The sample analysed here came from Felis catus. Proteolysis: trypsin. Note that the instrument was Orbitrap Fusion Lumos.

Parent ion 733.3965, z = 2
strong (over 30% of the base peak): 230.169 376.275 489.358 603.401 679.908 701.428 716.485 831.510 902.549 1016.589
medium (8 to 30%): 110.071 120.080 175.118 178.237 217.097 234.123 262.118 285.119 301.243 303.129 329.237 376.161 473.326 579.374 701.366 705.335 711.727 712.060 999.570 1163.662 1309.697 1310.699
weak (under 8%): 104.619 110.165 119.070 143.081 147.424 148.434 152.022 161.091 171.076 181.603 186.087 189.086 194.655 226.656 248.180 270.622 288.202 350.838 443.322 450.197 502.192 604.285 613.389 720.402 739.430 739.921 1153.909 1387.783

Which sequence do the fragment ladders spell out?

Since the precursor at m/z 733.3965 has charge 2+, its neutral mass is 1464.778 Da.

y series, read from the C-terminus, beginning at water plus a proton (19.018):
y1 376.275: +357.257 = K(+229.16)
y2 489.358: +113.083 = L/I
y3 603.401: +114.043 = N
y4 716.485: +113.084 = L/I
y5 831.510: +115.025 = D
y6 902.549: +71.039 = A
y7 1016.589: +114.040 = N
y8 1163.662: +147.073 = F
MH+ exceeds the last y ion by 302.12, corresponding to unidentified residues

Stepping through the b ions from the N-terminus, beginning from a proton (1.007):
b2 189.086: +188.079 = possibly G + M, or S + T
b3 303.129: +114.043 = N
b4 450.197: +147.068 = F

Partial sequence: (188.079 Da)NFNADLNLK[+229.1629]. Mass does not tell L from I, so L stands for either.

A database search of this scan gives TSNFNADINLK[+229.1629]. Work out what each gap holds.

188.079: TS, 188.080 by calculation
Its calculated mass is 1464.778 Da, and the precursor gives 1464.778.

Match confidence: very high, 99%
Labelled peaks: 376.28 (y1) | 489.36 (y2) | 603.40 (y3) | 716.49 (y4) | 831.51 (y5) | 902.55 (y6) | 1016.59 (y7) | 1163.66 (y8) | 189.09 (b2) | 303.13 (b3) | 450.20 (b4) | 999.57 (y7-NH3) | 171.08 (b2-H2O) | 285.12 (b3-H2O) | 161.09 (a2) | 186.09 (int(NA)) | 234.12 (int(NF-CO)) | 262.12 (int(NF)) | 376.16 (int(NFN)) | 120.08 (immonium F) | 230.17 (tag ion)